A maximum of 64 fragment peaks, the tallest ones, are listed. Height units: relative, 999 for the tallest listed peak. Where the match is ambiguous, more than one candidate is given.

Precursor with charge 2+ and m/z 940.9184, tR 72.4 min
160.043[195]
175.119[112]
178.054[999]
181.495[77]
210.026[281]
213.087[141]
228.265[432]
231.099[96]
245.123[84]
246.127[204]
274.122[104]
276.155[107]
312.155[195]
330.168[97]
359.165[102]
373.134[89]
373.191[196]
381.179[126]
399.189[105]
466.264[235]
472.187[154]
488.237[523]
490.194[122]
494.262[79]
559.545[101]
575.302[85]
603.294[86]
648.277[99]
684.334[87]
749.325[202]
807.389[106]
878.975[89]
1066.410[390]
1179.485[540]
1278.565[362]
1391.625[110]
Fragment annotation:
276.155,y2
488.237,y4
648.277,y5
749.325,y6
1066.410,y9
1179.485,y10
1278.565,y11
1391.625,y12
231.099,b2
330.168,b3
490.194,b4
213.087,b2-H2O
312.155,b3-H2O
472.187,b4-H2O
684.334,b6-H2O
246.127,internal C[Carbamidomethyl]I-CO
274.122,internal C[Carbamidomethyl]I
373.191,internal VC[Carbamidomethyl]I
Best candidate: ETVC[Carbamidomethyl]IVLSDDTC[Carbamidomethyl]PDEK
ID confidence: almost certain
Mods: carbamidomethylation on C4 and carbamidomethylation on C12; Elemental formula: C76H125N19O32S2; Calculated monoisotopic mass: 1879.8179 Da; Precursor mass error: +2.3 ppm; Order not shown by the fragments: E1-T2, S8-D10, P13-D14, E15-K16

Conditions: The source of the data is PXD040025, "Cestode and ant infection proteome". Sample origin: Temnothorax nylanderi. The protease used was trypsin. Fragmentation: HCD; instrument: Q Exactive HF.